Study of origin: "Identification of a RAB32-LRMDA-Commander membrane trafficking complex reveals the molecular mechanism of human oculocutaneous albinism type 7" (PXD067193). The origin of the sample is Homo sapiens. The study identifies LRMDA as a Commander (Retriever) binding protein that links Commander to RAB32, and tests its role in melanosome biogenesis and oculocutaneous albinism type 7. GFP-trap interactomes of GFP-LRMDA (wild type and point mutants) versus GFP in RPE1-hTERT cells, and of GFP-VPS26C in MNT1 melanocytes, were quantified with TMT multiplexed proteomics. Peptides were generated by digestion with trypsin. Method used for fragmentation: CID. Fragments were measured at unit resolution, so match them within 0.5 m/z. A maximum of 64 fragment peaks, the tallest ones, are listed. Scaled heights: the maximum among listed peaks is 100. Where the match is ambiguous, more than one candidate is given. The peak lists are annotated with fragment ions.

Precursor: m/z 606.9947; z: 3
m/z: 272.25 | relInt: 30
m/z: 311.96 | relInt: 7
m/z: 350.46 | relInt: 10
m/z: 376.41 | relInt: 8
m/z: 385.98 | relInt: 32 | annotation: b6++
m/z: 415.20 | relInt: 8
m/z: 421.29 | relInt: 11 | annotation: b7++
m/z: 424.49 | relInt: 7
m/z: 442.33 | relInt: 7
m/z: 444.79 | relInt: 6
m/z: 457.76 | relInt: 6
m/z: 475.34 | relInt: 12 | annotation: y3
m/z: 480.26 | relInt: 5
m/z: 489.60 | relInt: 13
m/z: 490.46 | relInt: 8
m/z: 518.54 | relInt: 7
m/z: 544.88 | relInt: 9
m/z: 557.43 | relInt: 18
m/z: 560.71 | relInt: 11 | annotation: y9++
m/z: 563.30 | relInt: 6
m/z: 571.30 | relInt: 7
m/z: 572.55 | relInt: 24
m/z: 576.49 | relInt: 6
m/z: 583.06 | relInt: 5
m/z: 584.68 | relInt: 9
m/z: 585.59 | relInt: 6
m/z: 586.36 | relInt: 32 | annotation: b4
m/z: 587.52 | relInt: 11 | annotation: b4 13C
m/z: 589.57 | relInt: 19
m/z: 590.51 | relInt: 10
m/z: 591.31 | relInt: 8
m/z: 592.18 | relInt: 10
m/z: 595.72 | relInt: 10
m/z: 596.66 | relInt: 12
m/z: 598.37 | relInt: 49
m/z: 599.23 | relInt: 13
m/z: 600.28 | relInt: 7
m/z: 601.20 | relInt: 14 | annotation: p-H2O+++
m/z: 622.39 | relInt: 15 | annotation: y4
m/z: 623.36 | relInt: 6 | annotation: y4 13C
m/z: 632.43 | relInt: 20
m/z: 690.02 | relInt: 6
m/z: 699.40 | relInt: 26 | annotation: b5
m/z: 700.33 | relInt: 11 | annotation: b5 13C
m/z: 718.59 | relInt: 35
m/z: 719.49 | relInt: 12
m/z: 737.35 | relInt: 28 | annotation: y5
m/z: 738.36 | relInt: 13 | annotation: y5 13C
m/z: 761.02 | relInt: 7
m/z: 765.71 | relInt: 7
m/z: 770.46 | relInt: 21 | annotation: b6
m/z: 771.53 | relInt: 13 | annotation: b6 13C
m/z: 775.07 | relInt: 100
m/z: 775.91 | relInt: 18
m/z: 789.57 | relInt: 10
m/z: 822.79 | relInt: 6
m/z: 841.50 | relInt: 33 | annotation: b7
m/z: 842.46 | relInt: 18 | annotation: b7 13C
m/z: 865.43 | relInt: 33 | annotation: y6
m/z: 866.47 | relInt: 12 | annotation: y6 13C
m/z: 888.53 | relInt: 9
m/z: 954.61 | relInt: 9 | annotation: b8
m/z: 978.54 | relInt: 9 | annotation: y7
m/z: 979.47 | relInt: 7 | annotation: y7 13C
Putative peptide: (tmt)-AVDALAALQDFYHR
P(correct): 0.99
Modified residues: a TMT 6/10/11-plex tag on the N-terminus
Formula: C80[13C]4H128N21[15N]O23
Error: -0.2 ppm
Matched intensity: 39%
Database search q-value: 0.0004
Protein match: ATP-dependent RNA helicase DHX58 (DHX58, Q96C10)
Species: Homo sapiens
Stretches of unproven order: A1-A4, Y12-R14